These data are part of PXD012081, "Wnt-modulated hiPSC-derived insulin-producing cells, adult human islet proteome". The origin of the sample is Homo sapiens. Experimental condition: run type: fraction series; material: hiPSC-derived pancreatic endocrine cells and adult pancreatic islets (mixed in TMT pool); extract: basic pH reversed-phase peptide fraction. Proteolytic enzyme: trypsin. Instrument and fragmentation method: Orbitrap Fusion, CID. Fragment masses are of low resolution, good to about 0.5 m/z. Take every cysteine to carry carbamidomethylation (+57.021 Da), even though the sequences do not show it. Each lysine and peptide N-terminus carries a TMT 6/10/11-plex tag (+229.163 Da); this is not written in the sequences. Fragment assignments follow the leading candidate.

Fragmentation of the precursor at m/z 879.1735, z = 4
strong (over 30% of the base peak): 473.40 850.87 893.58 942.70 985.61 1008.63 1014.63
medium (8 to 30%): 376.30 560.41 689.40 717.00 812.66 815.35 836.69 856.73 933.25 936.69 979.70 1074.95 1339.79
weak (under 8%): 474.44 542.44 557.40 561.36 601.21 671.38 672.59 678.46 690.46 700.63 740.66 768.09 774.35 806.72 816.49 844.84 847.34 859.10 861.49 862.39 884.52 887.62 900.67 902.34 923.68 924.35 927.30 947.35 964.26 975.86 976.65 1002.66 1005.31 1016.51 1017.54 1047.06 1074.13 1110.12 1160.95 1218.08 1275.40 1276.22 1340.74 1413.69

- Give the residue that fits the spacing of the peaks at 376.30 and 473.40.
  Gap of 97.10 observed, consistent with residue mass 97.05 for proline (P).

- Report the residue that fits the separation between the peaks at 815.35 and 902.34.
  A residue mass of 87.03, that of serine (S), matches the observed gap of 86.99.

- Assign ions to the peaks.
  {"376.30": "y1", "473.40": "y2", "560.41": "y3", "689.40": "y4", "836.69": "y5", "815.35": "b5", "902.34": "b6", "557.40": "b8++", "1074.95": "b15++", "717.00": "b15+++", "1110.12": "b16++", "1218.08": "b18++", "812.66": "b18+++", "850.87": "b19+++", "1339.79": "b20++", "893.58": "b20+++", "942.70": "b21+++", "985.61": "b22+++", "1014.63": "b23+++", "542.44": "y3-H2O", "671.38": "y4-H2O", "884.52": "b6-H2O", "474.44": "y2 M+1", "561.36": "y3 M+1", "690.46": "y4 M+1", "816.49": "b5 M+1"}

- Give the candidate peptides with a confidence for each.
  - FSHVDSPNSECKGEDATDDQFESPK | near certain

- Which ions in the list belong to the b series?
  b5, b6, b8, b15, b16, b18, b19, b20, b21, b22 and b23.